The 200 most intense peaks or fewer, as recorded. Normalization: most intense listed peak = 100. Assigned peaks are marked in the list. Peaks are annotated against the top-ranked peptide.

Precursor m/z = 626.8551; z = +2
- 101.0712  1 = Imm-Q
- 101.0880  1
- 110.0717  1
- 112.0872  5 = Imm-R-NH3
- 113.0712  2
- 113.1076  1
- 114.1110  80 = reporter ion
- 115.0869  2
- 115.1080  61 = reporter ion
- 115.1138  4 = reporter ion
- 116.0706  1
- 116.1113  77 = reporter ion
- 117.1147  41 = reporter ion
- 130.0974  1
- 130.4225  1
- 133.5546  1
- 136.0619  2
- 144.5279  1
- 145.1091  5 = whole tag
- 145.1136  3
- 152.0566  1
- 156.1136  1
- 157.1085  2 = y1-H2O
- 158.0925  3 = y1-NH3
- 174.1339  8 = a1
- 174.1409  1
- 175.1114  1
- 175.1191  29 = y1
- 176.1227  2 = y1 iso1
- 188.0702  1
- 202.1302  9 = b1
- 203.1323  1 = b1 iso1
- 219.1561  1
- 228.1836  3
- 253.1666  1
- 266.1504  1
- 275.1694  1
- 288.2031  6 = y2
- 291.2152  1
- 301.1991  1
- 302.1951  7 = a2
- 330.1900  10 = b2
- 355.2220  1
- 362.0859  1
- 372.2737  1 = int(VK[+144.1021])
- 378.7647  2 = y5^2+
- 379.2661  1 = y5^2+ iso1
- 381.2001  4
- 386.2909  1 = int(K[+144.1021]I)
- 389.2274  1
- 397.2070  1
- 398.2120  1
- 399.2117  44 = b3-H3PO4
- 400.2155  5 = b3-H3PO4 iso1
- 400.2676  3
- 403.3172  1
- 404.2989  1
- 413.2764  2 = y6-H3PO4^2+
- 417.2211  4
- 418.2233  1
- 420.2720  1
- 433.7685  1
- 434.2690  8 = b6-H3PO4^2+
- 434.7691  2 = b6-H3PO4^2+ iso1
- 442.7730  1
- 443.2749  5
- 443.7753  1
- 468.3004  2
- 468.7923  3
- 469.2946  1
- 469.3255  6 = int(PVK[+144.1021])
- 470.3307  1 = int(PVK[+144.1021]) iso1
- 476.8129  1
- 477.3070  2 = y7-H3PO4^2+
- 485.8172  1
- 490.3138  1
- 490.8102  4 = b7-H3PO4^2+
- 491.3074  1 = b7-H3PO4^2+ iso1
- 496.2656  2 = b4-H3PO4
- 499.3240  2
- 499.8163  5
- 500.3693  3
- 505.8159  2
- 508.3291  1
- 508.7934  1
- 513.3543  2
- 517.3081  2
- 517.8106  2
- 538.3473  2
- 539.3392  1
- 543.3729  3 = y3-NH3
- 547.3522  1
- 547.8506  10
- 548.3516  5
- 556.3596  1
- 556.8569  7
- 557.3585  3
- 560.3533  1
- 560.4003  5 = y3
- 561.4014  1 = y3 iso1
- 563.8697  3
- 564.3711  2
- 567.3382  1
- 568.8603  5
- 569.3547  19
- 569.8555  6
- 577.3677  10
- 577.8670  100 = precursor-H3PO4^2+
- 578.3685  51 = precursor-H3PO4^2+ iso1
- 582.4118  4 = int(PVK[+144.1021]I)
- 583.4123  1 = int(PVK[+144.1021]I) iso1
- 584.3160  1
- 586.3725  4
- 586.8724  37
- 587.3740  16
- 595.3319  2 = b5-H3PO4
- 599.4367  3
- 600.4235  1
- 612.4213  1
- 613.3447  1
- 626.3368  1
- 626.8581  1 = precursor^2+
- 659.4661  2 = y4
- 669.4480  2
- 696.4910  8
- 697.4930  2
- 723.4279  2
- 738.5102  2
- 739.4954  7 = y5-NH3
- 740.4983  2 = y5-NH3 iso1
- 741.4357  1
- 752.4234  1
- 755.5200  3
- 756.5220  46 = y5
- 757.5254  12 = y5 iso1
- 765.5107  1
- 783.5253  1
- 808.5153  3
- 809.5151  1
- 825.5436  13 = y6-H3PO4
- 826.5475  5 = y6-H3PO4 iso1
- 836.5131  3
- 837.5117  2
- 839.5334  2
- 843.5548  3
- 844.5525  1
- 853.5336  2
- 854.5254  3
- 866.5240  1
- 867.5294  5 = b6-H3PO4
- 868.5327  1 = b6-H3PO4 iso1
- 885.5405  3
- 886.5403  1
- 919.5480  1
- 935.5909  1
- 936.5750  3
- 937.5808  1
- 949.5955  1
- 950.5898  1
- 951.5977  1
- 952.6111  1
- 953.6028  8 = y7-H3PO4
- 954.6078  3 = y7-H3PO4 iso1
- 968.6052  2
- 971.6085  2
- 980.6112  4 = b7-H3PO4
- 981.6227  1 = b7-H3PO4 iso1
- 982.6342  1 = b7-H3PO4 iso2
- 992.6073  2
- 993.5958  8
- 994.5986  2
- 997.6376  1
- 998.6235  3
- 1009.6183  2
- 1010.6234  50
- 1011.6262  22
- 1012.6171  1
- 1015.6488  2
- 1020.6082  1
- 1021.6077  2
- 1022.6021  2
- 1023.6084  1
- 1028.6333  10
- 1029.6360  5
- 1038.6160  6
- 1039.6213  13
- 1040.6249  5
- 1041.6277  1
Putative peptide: [+144.1021]-GQS[+79.9663]PVK[+144.1021]IR
How sure: 99%
Molecular formula: C46[13C]6H94N15[15N]2O16P
Matched intensity: 64%
Cleavages seen: 7 of 7
From protein: Zinc finger E-box-binding homeobox 1 (Zeb1, Q64318)
Residues: 655-662
Taxon: Mus musculus
Measured neutral mass: 1251.696 Da
Order taken from the database: none

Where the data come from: Sample origin: Mus musculus. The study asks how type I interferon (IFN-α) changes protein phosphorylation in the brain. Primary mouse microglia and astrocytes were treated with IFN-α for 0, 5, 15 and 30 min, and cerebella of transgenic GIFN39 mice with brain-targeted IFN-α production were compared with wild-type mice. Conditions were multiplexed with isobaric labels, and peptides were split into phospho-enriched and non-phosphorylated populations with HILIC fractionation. Sample conditions: material: primary astrocytes; extract: singly phosphorylated peptides; fraction: 2. Protein digestion was performed with trypsin. Instrument | Q Exactive.